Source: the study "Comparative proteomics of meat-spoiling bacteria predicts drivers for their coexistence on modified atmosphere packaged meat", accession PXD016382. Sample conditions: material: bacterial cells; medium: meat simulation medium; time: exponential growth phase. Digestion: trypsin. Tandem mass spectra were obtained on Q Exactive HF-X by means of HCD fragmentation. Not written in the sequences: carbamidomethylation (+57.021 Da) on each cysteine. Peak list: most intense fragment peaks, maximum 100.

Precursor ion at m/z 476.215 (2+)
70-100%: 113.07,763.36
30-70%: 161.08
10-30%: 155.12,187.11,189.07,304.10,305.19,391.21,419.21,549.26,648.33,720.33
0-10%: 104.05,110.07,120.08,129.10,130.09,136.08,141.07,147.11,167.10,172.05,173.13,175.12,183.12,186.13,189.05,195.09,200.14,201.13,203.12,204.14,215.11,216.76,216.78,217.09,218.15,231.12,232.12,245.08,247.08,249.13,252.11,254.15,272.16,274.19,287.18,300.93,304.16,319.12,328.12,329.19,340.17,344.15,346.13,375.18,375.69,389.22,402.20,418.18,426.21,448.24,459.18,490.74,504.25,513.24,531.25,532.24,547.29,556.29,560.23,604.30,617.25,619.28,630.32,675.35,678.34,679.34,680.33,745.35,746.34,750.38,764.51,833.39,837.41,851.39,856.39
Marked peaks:
104.05	imm(M)
129.10	y1-H2O
130.09	y1-NH3
147.11	y1
161.08	a2
186.13	y2-H2O
187.11	y2-NH3
189.07	b2
204.14	y2
215.11	internal-DV
217.09	internal-DT
245.08	internal-ED
247.08	internal-MD
287.18	y3-H2O
304.10	b3
305.19	y3
328.12	internal-EDT-H2O
344.15	internal-DVE
346.13	internal-EDT
402.20	y4-H2O
459.18	internal-DVED
531.25	y5-H2O
549.26	y5
630.32	y6-H2O
648.33	y6
745.35	y7-H2O
763.36	y7
ID: GMDVEDTGK - 99%
Modifications: none
Molecular formula: C37H62N10O17S
Explained intensity: 52%
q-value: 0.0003
Another precursor seems to contribute: VMTDDDVR (2+), giving y1 175.12, b2 231.12, y2 274.19, y3 389.22, y4 504.25, y5 619.28, y6 720.33